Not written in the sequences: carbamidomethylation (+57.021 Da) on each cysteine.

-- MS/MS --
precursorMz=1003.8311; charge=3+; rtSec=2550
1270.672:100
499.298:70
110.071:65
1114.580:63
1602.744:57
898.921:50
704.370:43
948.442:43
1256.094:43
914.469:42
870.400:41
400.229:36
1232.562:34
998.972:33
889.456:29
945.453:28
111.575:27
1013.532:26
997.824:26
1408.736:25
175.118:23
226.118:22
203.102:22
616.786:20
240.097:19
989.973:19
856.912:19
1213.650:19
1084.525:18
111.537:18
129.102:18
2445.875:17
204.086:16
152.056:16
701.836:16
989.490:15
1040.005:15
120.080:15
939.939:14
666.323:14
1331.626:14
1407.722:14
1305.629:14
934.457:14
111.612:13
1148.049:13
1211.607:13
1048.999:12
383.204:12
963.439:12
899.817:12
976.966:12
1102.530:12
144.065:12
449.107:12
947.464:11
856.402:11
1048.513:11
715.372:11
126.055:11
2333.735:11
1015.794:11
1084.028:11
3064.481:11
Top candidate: RGGFVQQGDATDVAAEHGVTVAQTDVPGAR
Conf.: 99%
Alternative assignments: -
Mods: none | Calculated monoisotopic mass: 3008.4700 Da | Mass error: +0.5 ppm | Matched intensity: 74% | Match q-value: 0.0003 | Observed mass: 3008.471 Da
Fragment ions:
- y1, 175.118
- y4, 400.229
- y5, 499.298
- y7, 715.372
- y9, 914.469
- y10, 1013.532
- y11, 1114.580
- y12, 1213.650
- y13, 1270.672
- y14, 1407.722
- y14++, 704.370
- y18++, 889.456
- b9, 945.453
- b12, 1232.562
- b12++, 616.786
- b13, 1331.626
- b13++, 666.323
- b14++, 701.836
- b16, 1602.744
- b17++, 870.400
- b18++, 898.921
- b19++, 948.442
- b20++, 998.972
- b21++, 1048.513
- b22++, 1084.028
- b23++, 1148.049
- b25++, 1256.094
- b26++, 1305.629
- y4-NH3, 383.204
- b19-NH3++, 939.939
- b20-H2O++, 989.973
- b21-NH3++, 1040.005
- precursor-H2O+++, 997.824
- PGA internal, 226.118
- imm(H), 110.071
- imm(F), 120.080
- b22++ 13C, 1084.525

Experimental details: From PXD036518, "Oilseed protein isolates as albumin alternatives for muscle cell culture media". Sample conditions: organism: Brassica napus; material: rapeseed protein isolate; extract: alkaline extraction, acid precipitation, soluble at pH 7.2, ultrafiltration 3 kDa. Protease used: trypsin. MS2 spectra: HCD, acquired on Orbitrap Exploris 480.